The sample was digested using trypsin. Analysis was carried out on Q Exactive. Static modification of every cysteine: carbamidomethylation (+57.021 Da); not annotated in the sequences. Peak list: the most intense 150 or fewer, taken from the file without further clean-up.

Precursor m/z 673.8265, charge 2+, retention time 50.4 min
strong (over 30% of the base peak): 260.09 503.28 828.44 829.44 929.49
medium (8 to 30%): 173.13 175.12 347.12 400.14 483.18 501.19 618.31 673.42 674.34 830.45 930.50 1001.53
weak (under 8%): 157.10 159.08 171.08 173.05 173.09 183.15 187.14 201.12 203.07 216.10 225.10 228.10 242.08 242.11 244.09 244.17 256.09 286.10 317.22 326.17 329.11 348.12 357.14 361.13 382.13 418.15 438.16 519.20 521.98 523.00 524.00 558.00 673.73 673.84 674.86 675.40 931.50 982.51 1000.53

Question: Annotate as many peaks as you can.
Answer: 317.22 = y3 +GIK, 503.28 = y5 +GE, 618.31 = y6 +D, 828.44 = y8 +PL, 929.49 = y9 +T, 1000.53 = y10 +A, 260.09 = b3 +SGD, 347.12 = b4 +S, 418.15 = b5 +A, 242.08 = b3-H2O, 329.11 = b4-H2O, 400.14 = b5-H2O, 501.19 = b6-H2O, 159.08 = internal SA, 173.05 = internal GD, 173.09 = internal AT, 203.07 = internal DS, 244.09 = internal GEG, 326.17 = internal PLD, 348.12 = b4 iso1, 829.44 = y8 iso1, 830.45 = y8 iso2, 930.50 = y9 iso1, 931.50 = y9 iso2

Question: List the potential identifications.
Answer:
1) SGDSATPLDGEGIK, probability 99%

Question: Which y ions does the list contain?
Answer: y3, y5, y6, y8, y9 and y10.

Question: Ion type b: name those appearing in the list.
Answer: b3, b4 and b5.

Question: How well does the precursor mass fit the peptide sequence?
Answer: The m/z calculates to 673.8253, so the error is +1.7 ppm.